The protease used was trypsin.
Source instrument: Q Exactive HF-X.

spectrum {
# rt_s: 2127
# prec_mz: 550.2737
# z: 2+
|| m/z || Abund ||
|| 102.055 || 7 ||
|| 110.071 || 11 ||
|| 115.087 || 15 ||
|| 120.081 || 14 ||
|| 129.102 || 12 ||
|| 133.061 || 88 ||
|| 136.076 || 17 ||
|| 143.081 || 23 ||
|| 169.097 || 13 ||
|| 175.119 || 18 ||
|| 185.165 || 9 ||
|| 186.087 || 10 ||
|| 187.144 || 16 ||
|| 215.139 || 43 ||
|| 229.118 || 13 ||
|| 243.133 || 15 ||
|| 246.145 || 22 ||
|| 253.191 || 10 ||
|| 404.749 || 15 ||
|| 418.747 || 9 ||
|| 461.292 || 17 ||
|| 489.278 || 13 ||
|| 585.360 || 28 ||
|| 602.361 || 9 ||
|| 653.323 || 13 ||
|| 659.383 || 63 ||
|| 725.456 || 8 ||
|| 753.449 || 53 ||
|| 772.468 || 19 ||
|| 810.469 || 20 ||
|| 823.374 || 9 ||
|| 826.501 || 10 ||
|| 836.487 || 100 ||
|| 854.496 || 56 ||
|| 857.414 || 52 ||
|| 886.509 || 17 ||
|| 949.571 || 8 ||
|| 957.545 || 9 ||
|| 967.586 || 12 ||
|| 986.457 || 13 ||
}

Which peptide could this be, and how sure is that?
1) LEGFYESVR (99%)

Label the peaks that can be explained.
{"imm(E)": 102.055, "imm(F)": 120.081, "imm(Y)": 136.076, "y(1)": 175.119, "a(2)": 215.139, "b(2)": 243.133, "y(5)": 653.323, "y(7)": 857.414, "y(8)": 986.457}
Further peaks fit a co-eluting peptide: AAANLGINLSR, charge 2, m/z 550.32; its peaks: b(2) 143.081, y(4) 489.278, y(5) 602.361, y(6) 659.383, y(7) 772.468, y(8) 886.509, y(9) 957.545